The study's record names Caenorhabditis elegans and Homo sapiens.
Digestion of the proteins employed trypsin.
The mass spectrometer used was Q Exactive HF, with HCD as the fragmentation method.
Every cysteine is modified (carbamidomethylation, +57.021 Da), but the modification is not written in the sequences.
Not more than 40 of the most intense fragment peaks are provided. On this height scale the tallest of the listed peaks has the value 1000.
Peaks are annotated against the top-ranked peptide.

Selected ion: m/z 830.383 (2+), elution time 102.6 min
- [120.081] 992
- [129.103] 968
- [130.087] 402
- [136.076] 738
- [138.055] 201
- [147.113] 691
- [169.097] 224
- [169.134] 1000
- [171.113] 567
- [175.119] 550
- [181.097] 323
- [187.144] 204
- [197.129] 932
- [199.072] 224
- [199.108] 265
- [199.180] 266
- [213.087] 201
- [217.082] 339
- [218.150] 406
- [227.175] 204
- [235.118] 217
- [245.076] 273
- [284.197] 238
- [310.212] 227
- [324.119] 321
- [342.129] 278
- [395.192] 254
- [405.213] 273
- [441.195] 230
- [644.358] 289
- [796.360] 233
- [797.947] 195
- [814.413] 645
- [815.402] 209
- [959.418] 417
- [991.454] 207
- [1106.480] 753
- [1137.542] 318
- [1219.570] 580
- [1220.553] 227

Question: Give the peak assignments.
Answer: 147.113 (y1 +K) | 796.360 (y6) | 959.418 (y7 +Y) | 1106.480 (y8 +F) | 1219.570 (y9 +I) | 245.076 (b2 +ED) | 342.129 (b3 +P) | 441.195 (b4 +V) | 129.103 (y1-H2O) | 130.087 (y1-NH3) | 324.119 (b3-H2O) | 217.082 (a2) | 310.212 (PVI internal) | 120.081 (imm(F)) | 136.076 (imm(Y))

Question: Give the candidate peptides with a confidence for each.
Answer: EDPVIFYNNEYEK (prob. 99%)

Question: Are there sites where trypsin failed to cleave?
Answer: No.

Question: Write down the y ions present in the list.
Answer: y1, y6, y7, y8 and y9.

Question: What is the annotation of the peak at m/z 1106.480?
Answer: That peak, m/z 1106.480, is y8: the last 8 residues (FYNNEYEK), charge 1+.